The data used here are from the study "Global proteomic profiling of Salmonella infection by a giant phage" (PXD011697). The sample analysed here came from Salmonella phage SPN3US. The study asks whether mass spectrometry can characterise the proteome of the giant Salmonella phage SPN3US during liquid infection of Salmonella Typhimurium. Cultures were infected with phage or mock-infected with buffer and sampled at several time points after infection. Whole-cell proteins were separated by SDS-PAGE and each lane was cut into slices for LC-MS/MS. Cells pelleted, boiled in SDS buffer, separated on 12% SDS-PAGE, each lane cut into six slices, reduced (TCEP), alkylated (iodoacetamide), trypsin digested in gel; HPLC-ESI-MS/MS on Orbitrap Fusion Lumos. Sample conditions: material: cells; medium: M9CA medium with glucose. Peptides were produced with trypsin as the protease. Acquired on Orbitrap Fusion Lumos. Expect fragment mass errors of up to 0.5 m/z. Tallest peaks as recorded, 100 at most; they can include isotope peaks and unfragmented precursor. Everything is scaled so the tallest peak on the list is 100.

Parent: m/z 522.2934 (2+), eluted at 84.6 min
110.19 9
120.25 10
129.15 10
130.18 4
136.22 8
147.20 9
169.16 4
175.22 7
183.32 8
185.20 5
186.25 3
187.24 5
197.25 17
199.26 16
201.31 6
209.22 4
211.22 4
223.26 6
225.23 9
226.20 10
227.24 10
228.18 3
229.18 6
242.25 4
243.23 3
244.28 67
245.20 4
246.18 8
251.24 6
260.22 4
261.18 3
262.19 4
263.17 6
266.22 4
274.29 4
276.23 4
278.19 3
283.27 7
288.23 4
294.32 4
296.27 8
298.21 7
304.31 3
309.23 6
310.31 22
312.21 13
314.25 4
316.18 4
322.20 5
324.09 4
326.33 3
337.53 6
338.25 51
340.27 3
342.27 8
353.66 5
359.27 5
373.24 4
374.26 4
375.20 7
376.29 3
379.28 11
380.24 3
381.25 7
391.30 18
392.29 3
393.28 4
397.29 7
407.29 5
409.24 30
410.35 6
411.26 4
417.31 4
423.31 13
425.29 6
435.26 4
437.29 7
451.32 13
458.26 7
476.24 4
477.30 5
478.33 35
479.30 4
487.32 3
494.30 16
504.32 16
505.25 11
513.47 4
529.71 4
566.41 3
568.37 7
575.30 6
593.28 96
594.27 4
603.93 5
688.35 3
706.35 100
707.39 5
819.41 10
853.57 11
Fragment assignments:
147.20	y1 +K
244.28	y2 +P
391.30	y3 +F
478.33	y4 +S
593.28	y5 +D
706.35	y6 +L
819.41	y7 +I
225.23	b2 +[Gln->pyro-Glu]-QL
338.25	b3 +I
451.32	b4 +L
566.41	b5 +D
129.15	y1-H2O
226.20	y2-H2O
575.30	y5-H2O
688.35	y6-H2O
197.25	a2
310.31	a3
423.31	a4
120.25	immonium F
392.29	y3 M+1
479.30	y4 M+1
594.27	y5 M+1
707.39	y6 M+1
Proposed peptide: [Gln->pyro-Glu]-QLILDSFPK
Estimated probability: 0.99
Molecular formula: C50H78N10O14
Precursor error: +2.2 ppm
Share of listed intensity explained: 52%
Backbone bonds with an ion: 7 of 8
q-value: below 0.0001
Neutral mass: 1042.572 Da